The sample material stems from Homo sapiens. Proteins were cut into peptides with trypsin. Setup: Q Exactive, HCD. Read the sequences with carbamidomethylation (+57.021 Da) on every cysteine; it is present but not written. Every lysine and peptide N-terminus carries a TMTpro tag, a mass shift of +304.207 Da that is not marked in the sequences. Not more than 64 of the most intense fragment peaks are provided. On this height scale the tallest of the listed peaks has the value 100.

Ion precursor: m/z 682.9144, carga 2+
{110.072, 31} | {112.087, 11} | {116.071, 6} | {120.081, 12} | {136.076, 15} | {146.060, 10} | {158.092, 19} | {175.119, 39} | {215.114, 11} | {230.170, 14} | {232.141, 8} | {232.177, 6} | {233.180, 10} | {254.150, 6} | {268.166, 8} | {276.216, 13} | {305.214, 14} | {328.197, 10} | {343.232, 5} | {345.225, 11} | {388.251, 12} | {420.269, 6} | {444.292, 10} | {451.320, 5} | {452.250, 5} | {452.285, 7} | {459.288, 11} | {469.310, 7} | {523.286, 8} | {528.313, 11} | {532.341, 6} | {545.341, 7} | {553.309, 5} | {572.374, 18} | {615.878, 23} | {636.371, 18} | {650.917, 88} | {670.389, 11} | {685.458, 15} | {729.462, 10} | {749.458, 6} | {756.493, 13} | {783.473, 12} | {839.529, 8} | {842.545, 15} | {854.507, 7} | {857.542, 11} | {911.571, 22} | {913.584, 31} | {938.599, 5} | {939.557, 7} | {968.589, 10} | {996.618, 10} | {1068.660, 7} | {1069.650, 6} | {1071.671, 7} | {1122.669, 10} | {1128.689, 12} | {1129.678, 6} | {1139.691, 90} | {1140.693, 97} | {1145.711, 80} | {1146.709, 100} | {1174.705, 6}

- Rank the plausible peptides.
  M[+15.9949]ALLATVLGR - very strong, 99%

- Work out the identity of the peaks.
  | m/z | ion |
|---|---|
| 112.087 | imm(R-NH3) |
| 158.092 | y1-NH3 |
| 175.119 | y1 |
| 215.114 | y2-NH3 |
| 232.141 | y2 |
| 305.214 | tag ion |
| 328.197 | y3-NH3 |
| 345.225 | y3 |
| 444.292 | y4 |
| 452.250 | b1 |
| 459.288 | b2-CH4SO |
| 523.286 | b2 |
| 528.313 | y5-NH3 |
| 545.341 | y5 |
| 572.374 | b3-CH4SO |
| 636.371 | b3 |
| 650.917 | precursor-CH4SO++ |
| 685.458 | b4-CH4SO |
| 729.462 | y7 |
| 749.458 | b4 |
| 756.493 | b5-CH4SO |
| 842.545 | y8 |
| 857.542 | b6-CH4SO |
| 913.584 | y9 |

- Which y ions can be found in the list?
  y1, y2, y3, y4, y5, y7, y8 and y9.